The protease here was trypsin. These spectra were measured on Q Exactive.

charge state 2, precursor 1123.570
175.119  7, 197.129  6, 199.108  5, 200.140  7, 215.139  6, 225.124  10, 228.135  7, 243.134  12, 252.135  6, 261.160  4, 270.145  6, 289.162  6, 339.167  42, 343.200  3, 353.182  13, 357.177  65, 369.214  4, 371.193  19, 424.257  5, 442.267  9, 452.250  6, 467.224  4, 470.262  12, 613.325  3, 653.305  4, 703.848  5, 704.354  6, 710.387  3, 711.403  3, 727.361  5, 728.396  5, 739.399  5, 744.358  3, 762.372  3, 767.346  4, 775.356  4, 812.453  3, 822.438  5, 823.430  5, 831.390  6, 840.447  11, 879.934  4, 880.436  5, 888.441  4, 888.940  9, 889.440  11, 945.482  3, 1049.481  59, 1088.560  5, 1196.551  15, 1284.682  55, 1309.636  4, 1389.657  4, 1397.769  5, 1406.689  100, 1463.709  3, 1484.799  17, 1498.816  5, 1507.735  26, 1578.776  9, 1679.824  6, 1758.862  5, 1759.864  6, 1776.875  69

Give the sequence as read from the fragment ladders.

Precursor record: m/z 1123.570 | charge 2+ | neutral mass 2245.125 Da.

y series, read from the C-terminus, beginning at water plus a proton (19.018):
y1 175.119: +156.101 = R
y3 467.224: +292.105 = a gap (could be E + Y, in either order)
y4 653.305: +186.081 = W
y5 767.346: +114.041 = N
y ion 1049.481: +282.135 = a stretch that the mass alone does not identify
y ion 1196.551: +147.070 = F
y ion 1309.636: +113.085 = L/I
y ion 1406.689: +97.053 = P
y ion 1507.735: +101.046 = T
y ion 1578.776: +71.041 = A
y ion 1679.824: +101.048 = T
y ion 1776.875: +97.051 = P
Whole peptide (MH+) minus the last y ion: 469.26 = a stretch that the mass alone does not identify

b series read N-terminus first; origin at a proton (1.007):
b2 243.134: +242.127 = a gap (could be E + L/I, or K + N, in either order)
b3 357.177: +114.043 = N
b4 470.262: +113.085 = L/I
b ion 739.399: +269.137 = a stretch that the mass alone does not identify
b ion 840.447: +101.048 = T

Together the steps give [gap 242.127]NLPTATPLF[gap 282.135]NW[gap 292.105]R, with each open stretch written as its mass. L stands for leucine or isoleucine, which have the same mass.

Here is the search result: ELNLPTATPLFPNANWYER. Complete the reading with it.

EL weighs 242.127, for the gap of 242.127.
PNA weighs 282.133, for the gap of 282.135.
YE weighs 292.106, for the gap of 292.105.
Its calculated mass is 2245.117 Da, and the precursor gives 2245.125.

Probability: 0.99
Peak identities: {"175.119": "y1+", "199.108": "internal PT", "200.140": "internal LN-CO", "215.139": "a2+", "225.124": "b2-H2O+", "228.135": "internal LN", "243.134": "b2+", "252.135": "internal PTA-H2O", "270.145": "internal PTA", "339.167": "b3-H2O+", "357.177": "b3+", "371.193": "internal PTAT", "442.267": "a4+", "452.250": "b4-H2O+", "467.224": "y3+", "470.262": "b4+", "653.305": "y4+", "703.848": "y11++", "704.354": "y11++ M+1", "711.403": "a7+", "739.399": "b7+", "767.346": "y5+", "812.453": "a8+", "822.438": "b8-H2O+", "823.430": "b8-H2O+ M+1", "840.447": "b8+", "879.934": "y15-H2O++", "880.436": "y15-H2O++ M+1", "888.940": "y15++", "889.440": "y15++ M+1", "945.482": "y16++", "1049.481": "y8+", "1196.551": "y9+", "1309.636": "y10+", "1389.657": "y11-NH3+", "1406.689": "y11+", "1507.735": "y12+", "1578.776": "y13+", "1679.824": "y14+", "1758.862": "y15-H2O+", "1759.864": "y15-H2O+ M+1", "1776.875": "y15+"}
Likely interfering peptide: IFTEDGVSIPVTVIEIEDNR [z=2] - b2+ 261.160, y2+ 289.162, b7+ 762.372, y6+ 775.356, y7+ 888.441, y9+ 1088.560, y11+ 1284.682, y12+ 1397.769, y13+ 1484.799